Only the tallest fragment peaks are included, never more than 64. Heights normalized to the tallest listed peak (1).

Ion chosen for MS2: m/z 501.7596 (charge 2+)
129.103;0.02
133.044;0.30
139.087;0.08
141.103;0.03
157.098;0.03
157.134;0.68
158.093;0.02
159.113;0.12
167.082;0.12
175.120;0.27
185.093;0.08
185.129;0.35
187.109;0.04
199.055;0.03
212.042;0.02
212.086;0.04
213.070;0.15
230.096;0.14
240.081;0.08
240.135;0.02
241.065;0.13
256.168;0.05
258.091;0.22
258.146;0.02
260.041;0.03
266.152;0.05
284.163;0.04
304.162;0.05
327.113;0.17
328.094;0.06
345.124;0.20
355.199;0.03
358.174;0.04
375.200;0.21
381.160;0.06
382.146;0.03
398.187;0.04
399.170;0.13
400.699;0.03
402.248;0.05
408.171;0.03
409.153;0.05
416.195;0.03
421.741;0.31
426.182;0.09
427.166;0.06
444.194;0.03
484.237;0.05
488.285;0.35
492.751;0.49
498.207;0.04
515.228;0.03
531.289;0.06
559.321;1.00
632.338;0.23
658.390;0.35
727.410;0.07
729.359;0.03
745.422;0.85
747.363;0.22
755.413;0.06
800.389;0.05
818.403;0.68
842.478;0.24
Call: C(cam)PSVALAER (99%)
Mods: carbamidomethylation on C1; Molecular formula: C41H71N13O14S; Calculated mass: 1001.4964 Da; Precursor error: +8.2 ppm; Explained intensity: 74%; Bonds covered: 8 of 8; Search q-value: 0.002
Ions assigned: 559.321 y5 | 745.422 y7 | 157.134 int(AL-CO) | 492.751 precursor-H2O(2+) | 185.129 int(AL) | 488.285 y4 | 658.390 y6 | 421.741 y8(2+) | 133.044 a1 | 175.120 y1 | 842.478 y8 | 258.091 b2 | 375.200 y3 | 345.124 b3 | 327.113 b3-H2O | 230.096 a2 | 167.082 int(PS-H2O) | 159.113 int(SV-CO) | 426.182 b4-H2O | 240.081 b2-H2O | 185.093 int(PS) | 727.410 y7-H2O | 256.168 int(ALA) | 266.152 int(PSV-H2O) | 304.162 y2 | 187.109 int(SV) | 284.163 int(PSV) | 358.174 y3-NH3 | 157.098 int(PS-CO) | 355.199 int(PSVA) | 515.228 b5 | 416.195 a4 | 444.194 b4 | 158.093 y1-NH3 | 240.135 int(SVA-H2O) | 258.146 int(SVA)

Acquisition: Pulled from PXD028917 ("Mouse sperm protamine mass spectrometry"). Organism of origin: Mus musculus. Sample conditions: material: sperm; extract: acid-extracted protein, gel band of protamine 1 and 2. The peptides come from proteins digested with trypsin. The peptides were measured on Q Exactive.